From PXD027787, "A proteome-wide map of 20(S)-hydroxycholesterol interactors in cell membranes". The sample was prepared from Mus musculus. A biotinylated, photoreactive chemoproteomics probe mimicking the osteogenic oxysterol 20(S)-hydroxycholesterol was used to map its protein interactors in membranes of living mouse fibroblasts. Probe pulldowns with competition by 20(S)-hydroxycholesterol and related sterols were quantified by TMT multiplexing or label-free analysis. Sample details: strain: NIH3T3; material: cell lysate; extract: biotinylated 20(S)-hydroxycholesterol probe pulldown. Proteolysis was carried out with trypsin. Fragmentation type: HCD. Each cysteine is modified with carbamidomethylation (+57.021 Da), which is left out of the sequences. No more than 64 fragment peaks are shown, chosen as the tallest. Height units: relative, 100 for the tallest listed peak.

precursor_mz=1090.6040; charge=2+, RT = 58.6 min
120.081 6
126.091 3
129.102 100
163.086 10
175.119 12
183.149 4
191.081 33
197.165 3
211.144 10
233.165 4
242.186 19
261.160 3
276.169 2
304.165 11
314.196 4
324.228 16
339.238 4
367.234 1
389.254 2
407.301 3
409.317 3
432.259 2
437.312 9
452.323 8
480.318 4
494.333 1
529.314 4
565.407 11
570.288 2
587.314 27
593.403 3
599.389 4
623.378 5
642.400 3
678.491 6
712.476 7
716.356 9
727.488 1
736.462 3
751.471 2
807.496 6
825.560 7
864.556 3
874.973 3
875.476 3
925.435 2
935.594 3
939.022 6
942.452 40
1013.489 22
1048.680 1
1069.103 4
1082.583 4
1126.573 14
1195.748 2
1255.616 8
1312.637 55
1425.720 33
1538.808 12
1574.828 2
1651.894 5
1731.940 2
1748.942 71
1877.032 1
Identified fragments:
- y1, 175.119
- y5, 587.314
- y6, 716.356
- y8, 942.452
- y9, 1013.489
- y10, 1126.573
- y11, 1255.616
- y12, 1312.637
- y13, 1425.720
- y14, 1538.808
- y15, 1651.894
- y16, 1748.942
- y16^2, 874.973
- y17, 1877.032
- y17^2, 939.022
- b1, 191.081
- b2, 304.165
- b3, 432.259
- b4, 529.314
- b5, 642.400
- y5-NH3, 570.288
- a1, 163.086
- a2, 276.169
- internal PL-CO, 183.149
- internal PL, 211.144
- internal LK, 242.186
- internal PLL, 324.228
- internal LKP, 339.238
- internal PLLI, 437.312
- internal LKPL, 452.323
- internal PLLIG, 494.333
- internal PLLIGE, 623.378
- imm(F), 120.081
- y16^2 13C, 875.476
Candidate: [+43.0058]-FLKPLLIGELAPEEPSLDR
Confidence: 0.90
PTMs: carbamylation on the N-terminus
Theoretical neutral mass: 2179.1889 Da
Precursor mass error: +2.1 ppm
Share of listed intensity explained: 70%
Cleavages seen: 14 of 18
Neutral mass: 2179.193 Da
Residues the ladder does not order: P12-E13, P15-D18